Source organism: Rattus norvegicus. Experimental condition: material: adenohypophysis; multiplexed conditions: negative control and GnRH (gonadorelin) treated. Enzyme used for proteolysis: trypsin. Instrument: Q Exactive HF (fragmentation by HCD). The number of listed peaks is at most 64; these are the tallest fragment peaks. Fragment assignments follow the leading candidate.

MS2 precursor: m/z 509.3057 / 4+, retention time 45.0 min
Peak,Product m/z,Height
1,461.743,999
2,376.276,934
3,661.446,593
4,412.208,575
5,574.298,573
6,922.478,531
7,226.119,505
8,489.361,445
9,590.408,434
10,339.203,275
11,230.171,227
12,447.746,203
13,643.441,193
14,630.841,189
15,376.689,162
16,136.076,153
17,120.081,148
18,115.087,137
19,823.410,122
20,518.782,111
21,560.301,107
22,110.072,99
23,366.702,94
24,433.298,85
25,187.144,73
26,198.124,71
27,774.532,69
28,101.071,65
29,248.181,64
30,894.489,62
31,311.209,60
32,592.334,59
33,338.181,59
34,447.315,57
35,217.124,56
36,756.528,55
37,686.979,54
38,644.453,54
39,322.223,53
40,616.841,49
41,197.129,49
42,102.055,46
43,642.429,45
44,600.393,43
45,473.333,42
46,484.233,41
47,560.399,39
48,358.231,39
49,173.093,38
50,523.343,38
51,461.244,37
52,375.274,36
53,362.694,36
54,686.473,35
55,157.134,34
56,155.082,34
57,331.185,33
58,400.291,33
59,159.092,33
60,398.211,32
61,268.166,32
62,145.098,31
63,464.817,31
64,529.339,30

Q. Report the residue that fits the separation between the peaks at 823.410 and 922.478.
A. They sit 99.068 apart, and that matches valine (V) (residue mass 99.068).

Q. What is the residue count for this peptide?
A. 15 residues.

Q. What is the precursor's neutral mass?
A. A neutral mass of 2033.194 Da follows from (m/z − 1.00728) × 4.

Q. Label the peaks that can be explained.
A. y1 (376.28), y2 (489.36), y3 (590.41), y4 (661.45), y5 (774.53), b2 (358.23), b5^2 (376.69), b6 (823.41), b6^2 (412.21), b7 (922.48), b7^2 (461.74), b9^2 (574.30), b10^2 (630.84), y4-H2O (643.44), y4-H2O^2 (322.22), a7 (894.49), AT-CO internal (145.10), GP internal (155.08), AT internal (173.09), VP internal (197.13), PQ-CO internal (198.12), PQ internal (226.12), AVP internal (268.17), PQL internal (339.20), imm Q (101.07), imm H (110.07), whole tag (230.17)

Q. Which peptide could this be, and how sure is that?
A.
1. [+229.1629]-AGPHC[+57.0215]AVPQLIATLK[+229.1629]	secure